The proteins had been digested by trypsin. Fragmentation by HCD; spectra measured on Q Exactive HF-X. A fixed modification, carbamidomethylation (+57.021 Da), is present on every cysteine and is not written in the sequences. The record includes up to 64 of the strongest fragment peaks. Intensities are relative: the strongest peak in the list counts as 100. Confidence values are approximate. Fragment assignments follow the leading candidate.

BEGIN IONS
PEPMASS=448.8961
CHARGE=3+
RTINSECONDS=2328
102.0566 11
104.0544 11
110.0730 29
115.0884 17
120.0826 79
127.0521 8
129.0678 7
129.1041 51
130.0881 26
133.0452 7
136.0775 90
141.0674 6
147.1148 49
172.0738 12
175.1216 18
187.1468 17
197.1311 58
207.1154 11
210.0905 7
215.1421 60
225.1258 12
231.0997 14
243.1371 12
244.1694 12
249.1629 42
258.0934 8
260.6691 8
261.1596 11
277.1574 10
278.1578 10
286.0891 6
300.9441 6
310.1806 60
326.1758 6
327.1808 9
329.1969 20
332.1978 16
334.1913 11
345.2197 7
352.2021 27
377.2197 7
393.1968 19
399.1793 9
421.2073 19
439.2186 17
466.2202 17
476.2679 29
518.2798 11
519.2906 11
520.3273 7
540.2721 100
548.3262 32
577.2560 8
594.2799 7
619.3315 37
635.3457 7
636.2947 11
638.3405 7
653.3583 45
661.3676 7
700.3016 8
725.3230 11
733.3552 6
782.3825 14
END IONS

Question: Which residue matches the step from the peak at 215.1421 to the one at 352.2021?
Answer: The step is 137.0600; histidine (H) has residue mass 137.0589 and matches it.

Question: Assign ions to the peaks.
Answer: 104.0544 imm(M) | 110.0730 imm(H) | 120.0826 imm(F) | 133.0452 imm(C(cam)) | 175.1216 y1 | 187.1468 a2 | 197.1311 b2-H2O | 215.1421 b2 | 329.1969 y3-CH4SO | 334.1913 b3-H2O | 352.2021 b3 | 393.1968 y3 | 399.1793 y6++ | 476.2679 y4-CH4SO | 520.3273 a5 | 540.2721 y4 | 548.3262 b5 | 700.3016 y5 | 733.3552 y6-CH4SO

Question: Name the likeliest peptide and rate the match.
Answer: TLHPVPCFAM[Oxidation]R, probability 99%

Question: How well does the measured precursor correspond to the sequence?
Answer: Theoretical m/z 448.8899; mass error +13.8 ppm.

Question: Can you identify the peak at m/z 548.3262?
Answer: mz=548.3262; ion=b5; description=the first 5 residues (TLHPV), charge 1+